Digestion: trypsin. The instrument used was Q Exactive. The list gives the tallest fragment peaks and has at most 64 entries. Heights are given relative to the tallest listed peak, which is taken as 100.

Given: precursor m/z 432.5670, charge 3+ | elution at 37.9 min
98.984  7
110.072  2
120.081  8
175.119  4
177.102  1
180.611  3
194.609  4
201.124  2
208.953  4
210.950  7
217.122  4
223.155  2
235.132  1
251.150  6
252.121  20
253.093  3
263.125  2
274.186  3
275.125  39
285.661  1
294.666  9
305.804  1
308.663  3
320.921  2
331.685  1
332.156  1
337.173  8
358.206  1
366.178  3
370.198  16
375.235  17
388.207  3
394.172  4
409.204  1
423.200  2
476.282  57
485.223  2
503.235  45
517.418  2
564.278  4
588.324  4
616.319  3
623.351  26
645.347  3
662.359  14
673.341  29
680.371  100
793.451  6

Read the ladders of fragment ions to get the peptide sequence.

With a charge of 3+, the precursor at m/z 432.5670 amounts to 1294.679 Da as a neutral molecule.

y fragments, read from the C-terminus, starting with one water and one proton (19.018):
y1 175.119: +156.101 = R
y2 274.186: +99.067 = V
y3 375.235: +101.049 = T
y4 476.282: +101.047 = T
y5 623.351: +147.069 = F
y6 680.371: +57.020 = G
y7 793.451: +113.080 = L/I
How far from the last y ion to MH+? 502.24 = a gap, not read here

Series: b; read from: N-terminus; start: a proton (1.007):
b2 251.150: +250.143 = maybe H + L/I; order not shown
b3 388.207: +137.057 = H
b4 503.235: +115.028 = D
b5 616.319: +113.084 = L/I
b6 673.341: +57.022 = G

These singly charged ions give only part of the sequence: <250.143>HDLGFTTVR. Any L could be I.

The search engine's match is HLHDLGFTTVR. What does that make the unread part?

250.143 Da is HL, whose residues add up to 250.143.
The peptide's calculated mass is 1294.678 Da.

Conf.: high
Annotated peaks:
- 110.072: immonium H
- 120.081: immonium F
- 175.119: y1
- 194.609: b3²⁺
- 201.124: int(TV)
- 223.155: a2
- 251.150: b2
- 252.121: b4²⁺
- 253.093: int(HD)
- 274.186: y2
- 308.663: b5²⁺
- 331.685: y6-H2O²⁺
- 337.173: b6²⁺
- 358.206: y3-NH3
- 366.178: int(LHD)
- 370.198: b3-H2O
- 375.235: y3
- 388.207: b3
- 423.200: int(HDLG)
- 476.282: y4
- 485.223: b4-H2O
- 503.235: b4
- 588.324: a5
- 616.319: b5
- 623.351: y5
- 645.347: a6
- 662.359: y6-H2O
- 673.341: b6
- 680.371: y6
- 793.451: y7